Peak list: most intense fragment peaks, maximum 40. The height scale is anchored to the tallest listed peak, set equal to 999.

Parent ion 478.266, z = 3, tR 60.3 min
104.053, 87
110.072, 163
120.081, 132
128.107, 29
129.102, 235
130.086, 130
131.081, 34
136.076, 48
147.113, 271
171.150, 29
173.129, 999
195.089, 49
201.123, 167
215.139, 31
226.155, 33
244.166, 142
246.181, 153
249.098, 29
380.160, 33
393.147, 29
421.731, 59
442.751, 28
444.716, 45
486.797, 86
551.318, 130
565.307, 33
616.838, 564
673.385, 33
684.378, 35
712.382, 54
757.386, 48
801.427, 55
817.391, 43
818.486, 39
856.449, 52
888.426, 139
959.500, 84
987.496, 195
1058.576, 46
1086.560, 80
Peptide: SLMELRGTEAVVK
ID confidence: confident
Other candidates: none in contention
Mods: none
Calculated mass: 1431.7755 Da
From protein: Plasma membrane calcium-transporting ATPase 2 (Atp2b2, Q9R0K7)
Residues: 33-45
Taxon: Mus musculus
Labelled peaks:
| m/z | ion |
|---|---|
| 147.113 | y1 |
| 246.181 | y2 |
| 173.129 | y3^2 |
| 486.797 | y9^2 |
| 551.318 | y10^2 |
| 616.838 | y11^2 |
| 673.385 | y12^2 |
| 201.123 | b2 |
| 129.102 | y1-18 |
| 130.086 | y1-17 |
| 712.382 | b6-18 |
| 104.053 | Imm-M |

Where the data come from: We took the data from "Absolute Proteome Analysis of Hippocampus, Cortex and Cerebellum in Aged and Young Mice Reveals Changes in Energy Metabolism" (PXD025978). Sample origin: Mus musculus. Recorded for this sample: strain: C57BL/10J; extract: SDS lysate, MED FASP LysC and trypsin digest. The digestion used trypsin. MS/MS on Q Exactive HF, fragmentation by HCD.